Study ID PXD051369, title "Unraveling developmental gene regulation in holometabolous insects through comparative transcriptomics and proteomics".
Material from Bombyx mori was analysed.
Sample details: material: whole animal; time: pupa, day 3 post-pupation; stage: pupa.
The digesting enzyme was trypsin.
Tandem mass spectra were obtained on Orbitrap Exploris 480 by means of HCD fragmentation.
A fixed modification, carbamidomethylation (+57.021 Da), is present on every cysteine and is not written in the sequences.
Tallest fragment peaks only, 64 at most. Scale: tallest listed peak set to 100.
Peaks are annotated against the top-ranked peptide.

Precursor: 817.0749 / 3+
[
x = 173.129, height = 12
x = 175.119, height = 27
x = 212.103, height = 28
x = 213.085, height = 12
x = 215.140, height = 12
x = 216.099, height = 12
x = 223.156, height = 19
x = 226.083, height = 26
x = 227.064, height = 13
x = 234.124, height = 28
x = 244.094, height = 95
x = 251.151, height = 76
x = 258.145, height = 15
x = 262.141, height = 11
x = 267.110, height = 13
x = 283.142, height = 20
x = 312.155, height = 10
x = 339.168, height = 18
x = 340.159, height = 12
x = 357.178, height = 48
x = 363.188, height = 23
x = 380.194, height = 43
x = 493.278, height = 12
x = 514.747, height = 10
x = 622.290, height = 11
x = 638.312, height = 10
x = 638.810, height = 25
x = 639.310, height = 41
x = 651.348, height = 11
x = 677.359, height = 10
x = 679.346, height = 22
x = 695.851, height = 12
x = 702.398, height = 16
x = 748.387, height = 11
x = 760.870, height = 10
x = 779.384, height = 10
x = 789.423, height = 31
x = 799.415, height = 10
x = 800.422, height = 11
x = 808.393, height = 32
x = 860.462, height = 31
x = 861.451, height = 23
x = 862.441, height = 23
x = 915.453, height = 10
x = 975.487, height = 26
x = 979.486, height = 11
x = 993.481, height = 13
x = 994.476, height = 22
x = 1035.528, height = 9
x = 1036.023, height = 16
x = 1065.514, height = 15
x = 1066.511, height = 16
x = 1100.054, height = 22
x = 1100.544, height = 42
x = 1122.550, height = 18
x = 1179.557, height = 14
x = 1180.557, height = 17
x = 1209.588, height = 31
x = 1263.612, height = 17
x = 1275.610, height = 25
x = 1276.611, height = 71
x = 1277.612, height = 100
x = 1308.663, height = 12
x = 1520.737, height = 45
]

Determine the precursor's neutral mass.
Taking the proton mass 1.00728 off the m/z and then multiplying by 3 gives 2448.203 Da.

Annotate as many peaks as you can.
y1 +R (175.119), y7 (702.398), y8 +S (789.423), y9 +A (860.462), y10 +D (975.487), y11 +F (1122.550), y12 +S (1209.588), y13 +V (1308.663), y15 +PD (1520.737), y15²⁺ (760.870), y20²⁺ (1035.528), y22³⁺ +HE (779.384), b2 +IH (251.151), b3 +E (380.194), b4 +I (493.278), b19-H2O²⁺ (993.481), a2 (223.156), int ASG (216.099), int PDV (312.155), y20²⁺ 13C (1036.023)

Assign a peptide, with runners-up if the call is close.
IHEILEGHPDVSFDASGAQATVR, 99%